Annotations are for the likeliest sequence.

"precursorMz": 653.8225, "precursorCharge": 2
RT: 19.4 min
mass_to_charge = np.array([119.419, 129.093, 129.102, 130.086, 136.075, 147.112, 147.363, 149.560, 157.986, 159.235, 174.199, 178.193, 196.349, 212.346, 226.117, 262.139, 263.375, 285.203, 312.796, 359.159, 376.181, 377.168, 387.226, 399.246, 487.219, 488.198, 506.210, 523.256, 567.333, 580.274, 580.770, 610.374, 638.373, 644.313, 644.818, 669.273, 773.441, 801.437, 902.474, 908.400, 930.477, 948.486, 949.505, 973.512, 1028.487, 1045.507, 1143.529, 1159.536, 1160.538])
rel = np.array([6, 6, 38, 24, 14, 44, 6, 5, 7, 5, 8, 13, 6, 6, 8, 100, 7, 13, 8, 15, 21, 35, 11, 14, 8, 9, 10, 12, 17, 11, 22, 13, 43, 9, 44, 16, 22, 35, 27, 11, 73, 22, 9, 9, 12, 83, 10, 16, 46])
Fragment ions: {"y1": 147.112, "y2": 262.139, "y3": 377.168, "y4": 506.210, "y5": 669.273, "y8": 908.400, "b2": 285.203, "b3": 399.246, "b5": 567.333, "b6": 638.373, "b7": 801.437, "b8": 930.477, "b9": 1045.507, "b9²⁺": 523.256, "b10": 1160.538, "b10²⁺": 580.770, "y1-H2O": 129.102, "y1-NH3": 130.086, "y3-H2O": 359.159, "y4-H2O": 488.198, "b9-NH3": 1028.487, "a6": 610.374, "a7": 773.441, "precursor-H2O²⁺": 644.818, "Imm-Y": 136.075}
Matches:
- RKNPAAYEN(deam)DK [very high, 99%]
Modifications: deamidation on N9
Elemental formula: C55H87N17O20
Precursor mass error: -0.7 ppm
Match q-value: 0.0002
From protein: Cytochrome b-c1 complex subunit 8 (UQCRQ, O14949)
Residues: 72-82
Species: Homo sapiens

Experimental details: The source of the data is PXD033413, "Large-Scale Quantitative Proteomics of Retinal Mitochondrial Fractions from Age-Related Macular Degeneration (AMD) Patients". Derived from Homo sapiens. Sample conditions: material: retinal pigment epithelium, organelle-enriched fraction; clinical group: early AMD (Minnesota Grading System stage 2). The protease here was trypsin. What were the spectra measured on? Orbitrap Fusion Lumos.